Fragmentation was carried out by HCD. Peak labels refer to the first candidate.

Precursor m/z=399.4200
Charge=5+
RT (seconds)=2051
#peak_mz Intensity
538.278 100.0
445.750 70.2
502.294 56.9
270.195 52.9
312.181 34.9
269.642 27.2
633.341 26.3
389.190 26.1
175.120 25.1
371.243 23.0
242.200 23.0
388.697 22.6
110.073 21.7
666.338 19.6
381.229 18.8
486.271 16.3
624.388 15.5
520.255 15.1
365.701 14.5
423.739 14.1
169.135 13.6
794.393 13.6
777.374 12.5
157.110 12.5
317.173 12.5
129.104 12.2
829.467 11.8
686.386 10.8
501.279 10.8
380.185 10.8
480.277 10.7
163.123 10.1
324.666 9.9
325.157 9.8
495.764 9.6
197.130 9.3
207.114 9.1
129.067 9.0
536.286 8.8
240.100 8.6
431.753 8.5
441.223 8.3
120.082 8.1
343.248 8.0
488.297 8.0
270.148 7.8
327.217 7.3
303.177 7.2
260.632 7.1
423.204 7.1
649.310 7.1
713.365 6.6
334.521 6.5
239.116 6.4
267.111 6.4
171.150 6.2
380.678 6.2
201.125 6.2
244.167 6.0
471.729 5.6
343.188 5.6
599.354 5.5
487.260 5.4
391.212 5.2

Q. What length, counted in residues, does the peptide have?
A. 17 amino acid residues.

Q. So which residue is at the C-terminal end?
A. Arginine (R)

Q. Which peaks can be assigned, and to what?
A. 538.278 -> y4, 445.750 -> b8++, 502.294 -> b9++, 270.195 -> b2, 312.181 -> y2, 269.642 -> y4++, 633.341 -> internal PGVHEL, 389.190 -> y6-NH3++, 175.120 -> y1, 371.243 -> b3, 242.200 -> a2, 388.697 -> y6-H2O++, 110.073 -> immonium H, 666.338 -> y5, 381.229 -> b7++, 624.388 -> b6, 520.255 -> internal PGVHE, 169.135 -> internal PV-CO, 794.393 -> y6, 777.374 -> y6-NH3, 157.110 -> y1-H2O, 324.666 -> y5-H2O++, 325.157 -> y5-NH3++, 495.764 -> y8++, 197.130 -> internal PV, 441.223 -> y3, 343.248 -> a3, 423.204 -> internal GVHE, 649.310 -> y5-NH3, 239.116 -> internal HE-CO, 267.111 -> internal HE, 391.212 -> internal PGVH

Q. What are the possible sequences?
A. RLTPGVHELPVQQPEHR
Est. probability: 0.90
Close rivals: none

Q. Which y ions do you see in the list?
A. y1, y2, y3, y4, y5, y6 and y8.